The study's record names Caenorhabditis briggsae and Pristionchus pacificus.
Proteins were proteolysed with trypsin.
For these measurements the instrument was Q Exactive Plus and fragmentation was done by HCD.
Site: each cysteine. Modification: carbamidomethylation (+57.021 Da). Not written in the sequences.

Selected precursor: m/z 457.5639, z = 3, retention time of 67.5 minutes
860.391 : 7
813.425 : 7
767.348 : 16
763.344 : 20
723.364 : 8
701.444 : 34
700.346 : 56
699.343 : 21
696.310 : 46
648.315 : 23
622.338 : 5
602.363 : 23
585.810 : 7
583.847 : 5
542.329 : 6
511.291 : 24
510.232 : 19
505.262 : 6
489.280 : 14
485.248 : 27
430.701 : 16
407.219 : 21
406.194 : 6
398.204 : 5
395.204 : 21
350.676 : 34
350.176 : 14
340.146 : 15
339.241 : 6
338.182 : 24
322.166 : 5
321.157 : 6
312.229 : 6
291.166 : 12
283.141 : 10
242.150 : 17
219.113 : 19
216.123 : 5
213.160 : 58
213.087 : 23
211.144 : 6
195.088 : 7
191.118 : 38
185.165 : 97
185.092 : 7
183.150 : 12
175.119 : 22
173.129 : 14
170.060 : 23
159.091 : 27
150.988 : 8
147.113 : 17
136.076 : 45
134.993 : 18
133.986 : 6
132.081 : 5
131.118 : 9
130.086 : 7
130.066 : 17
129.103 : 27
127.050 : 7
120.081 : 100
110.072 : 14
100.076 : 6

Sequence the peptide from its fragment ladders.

The precursor is at m/z 457.5639, its charge is 3+, and its neutral mass is 1369.670 Da.

y series, C-terminal end first, starting from the mass of water plus a proton (19.018):
y1 175.119: +156.101 = R
y2 338.182: +163.063 = Y
y3 485.248: +147.066 = F
y4 648.315: +163.067 = Y
y5 763.344: +115.029 = D
y6 860.391: +97.047 = P
Going from the last y ion to the whole peptide (MH+): 510.29 = an unread stretch

b ladder, starting at 1.007 for a proton, read from the N-terminus:
b ion 398.204: +397.197 = an unread stretch
b ion 511.291: +113.087 = L/I
b ion 723.364: +212.073 = possibly D + P (order not shown)

Result: <gap 397.197>LPDYFYR, incomplete where a mass is shown. Any L could be I.

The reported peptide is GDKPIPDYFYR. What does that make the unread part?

GDKP accounts for the 397.197 gap (calc. 397.196).
Its calculated mass is 1369.667 Da, and the precursor gives 1369.670.

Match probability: 99%
Ions assigned: 120.081: Imm-F; 136.076: Imm-Y; 175.119: y1; 283.141: b3-H2O; 321.157: y2-NH3; 338.182: y2; 339.241: internal KPI; 398.204: b4; 430.701: y6++; 485.248: y3; 511.291: b5; 648.315: y4; 723.364: b7; 763.344: y5; 860.391: y6